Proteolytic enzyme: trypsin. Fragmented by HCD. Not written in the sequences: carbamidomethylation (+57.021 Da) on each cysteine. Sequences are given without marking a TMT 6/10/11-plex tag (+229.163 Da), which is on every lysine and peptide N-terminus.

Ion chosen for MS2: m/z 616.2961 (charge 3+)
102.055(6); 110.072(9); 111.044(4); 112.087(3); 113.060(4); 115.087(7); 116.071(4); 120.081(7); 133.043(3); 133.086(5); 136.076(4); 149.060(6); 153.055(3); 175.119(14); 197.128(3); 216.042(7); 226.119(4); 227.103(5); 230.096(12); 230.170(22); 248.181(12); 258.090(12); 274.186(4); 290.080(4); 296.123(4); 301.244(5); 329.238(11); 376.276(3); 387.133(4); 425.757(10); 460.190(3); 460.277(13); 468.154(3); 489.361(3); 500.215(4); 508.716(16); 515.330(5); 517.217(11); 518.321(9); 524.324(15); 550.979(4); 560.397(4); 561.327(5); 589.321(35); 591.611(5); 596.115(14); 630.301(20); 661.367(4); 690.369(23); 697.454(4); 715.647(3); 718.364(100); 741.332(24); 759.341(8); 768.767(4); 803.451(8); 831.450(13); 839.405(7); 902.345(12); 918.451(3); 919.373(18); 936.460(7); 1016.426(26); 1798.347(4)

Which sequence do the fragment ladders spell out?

The precursor is at m/z 616.2961, its charge is 3+, and its neutral mass is 1845.866 Da.

y ladder from the C-terminus, baseline water + proton = 19.018:
y1 175.119: +156.101 = R
y2 274.186: +99.067 = V
y3 517.217: +243.031 = Y(+79.97)
y4 630.301: +113.084 = L/I
y5 759.341: +129.040 = E
y6 919.373: +160.032 = C(+57.02)
y7 1016.426: +97.053 = P
The gap from the last y ion to the whole peptide (MH+) is 830.45, which corresponds to an unresolved gap

Reading the b ions from the N-terminus, with a proton (1.007) as the start:
b1 329.238: +328.231 = V with the terminal +229.16
b2 460.277: +131.039 = M
b3 589.321: +129.044 = E
b4 718.364: +129.043 = E
b5 831.450: +113.086 = L/I

Result: VMEEIPCEIY[+79.9663]VR, 1845.861 Da (calculated). The ladders do not distinguish L from I.

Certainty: very strong
Labelled peaks: 175.119 = y_1, 274.186 = y_2, 517.217 = y_3, 630.301 = y_4, 759.341 = y_5, 919.373 = y_6, 460.190 = y_6 2+, 1016.426 = y_7, 508.716 = y_7 2+, 329.238 = b_1, 460.277 = b_2, 589.321 = b_3, 718.364 = b_4, 831.450 = b_5, 741.332 = y_5-H2O, 902.345 = y_6-NH3, 301.244 = a_1, 561.327 = a_3, 690.369 = a_4, 803.451 = a_5, 230.096 = PC-CO internal, 258.090 = PC internal, 290.080 = CE internal, 387.133 = PCE internal, 500.215 = EIPC internal, 102.055 = Imm-E, 112.087 = Imm-R-NH3, 133.043 = Imm-C(cam), 136.076 = Imm-Y, 216.042 = Imm-Y(ph), 230.170 = whole tag